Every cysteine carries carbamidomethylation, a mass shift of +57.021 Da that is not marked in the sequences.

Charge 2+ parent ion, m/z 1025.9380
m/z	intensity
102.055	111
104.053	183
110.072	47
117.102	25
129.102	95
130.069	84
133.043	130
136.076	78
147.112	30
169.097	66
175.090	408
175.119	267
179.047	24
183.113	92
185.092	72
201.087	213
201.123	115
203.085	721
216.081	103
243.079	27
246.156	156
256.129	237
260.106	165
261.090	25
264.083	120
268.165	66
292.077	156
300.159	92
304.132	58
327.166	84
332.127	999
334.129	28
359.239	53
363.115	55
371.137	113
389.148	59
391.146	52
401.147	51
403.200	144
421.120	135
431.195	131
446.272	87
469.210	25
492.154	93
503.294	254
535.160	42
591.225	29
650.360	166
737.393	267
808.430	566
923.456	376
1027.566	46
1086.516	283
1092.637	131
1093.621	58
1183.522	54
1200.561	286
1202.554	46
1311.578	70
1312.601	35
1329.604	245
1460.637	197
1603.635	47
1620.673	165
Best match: MAEVCMENYDASFGSIAR
Confidence: very high
Formula: C85H131N23O30S3
Calculated monoisotopic mass: 2049.8594 Da
Precursor mass error: +1.0 ppm
Explained intensity: 82%
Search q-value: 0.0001
Protein's organism: Neurospora crassa
Measured neutral mass: 2049.861 Da
Order taken from the database: M1-A2
Annotated peaks:
| m/z | ion |
|---|---|
| 175.119 | y1 |
| 246.156 | y2 |
| 359.239 | y3 |
| 446.272 | y4 |
| 503.294 | y5 |
| 650.360 | y6 |
| 737.393 | y7 |
| 808.430 | y8 |
| 923.456 | y9 |
| 1086.516 | y10 |
| 1200.561 | y11 |
| 1329.604 | y12 |
| 1460.637 | y13 |
| 1620.673 | y14 |
| 203.085 | b2 |
| 332.127 | b3 |
| 431.195 | b4 |
| 591.225 | b5 |
| 1603.635 | y14-NH3 |
| 175.090 | a2 |
| 304.132 | a3 |
| 403.200 | a4 |
| 183.113 | internal-SI-H2O |
| 201.087 | internal-AE |
| 201.123 | internal-SI |
| 243.079 | internal-ME-H2O |
| 260.106 | internal-VC |
| 261.090 | internal-ME |
| 264.083 | internal-CM-CO |
| 292.077 | internal-CM |
| 371.137 | internal-EVC-H2O |
| 389.148 | internal-EVC |
| 391.146 | internal-VCM |
| 421.120 | internal-CME |
| 535.160 | internal-CMEN |
| 102.055 | imm. E |
| 104.053 | imm. M |
| 133.043 | imm. C(cam) |
| 136.076 | imm. Y |

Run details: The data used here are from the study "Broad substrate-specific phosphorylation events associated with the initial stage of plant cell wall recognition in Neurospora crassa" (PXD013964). This sample is of Neurospora crassa origin. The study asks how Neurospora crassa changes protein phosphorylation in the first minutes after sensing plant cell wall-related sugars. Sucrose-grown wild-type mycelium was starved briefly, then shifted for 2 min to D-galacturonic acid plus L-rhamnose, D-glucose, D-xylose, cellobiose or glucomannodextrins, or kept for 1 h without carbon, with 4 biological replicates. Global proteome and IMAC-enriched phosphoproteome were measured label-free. Sample conditions: strain: FGSC 2489; genotype: wild type; medium: Vogel's salts, pre-grown on 2% sucrose; treatment: glucomannodextrins; dose: 2 mM; time: 2 minute. Cleavage enzyme: trypsin. MS used: Q Exactive.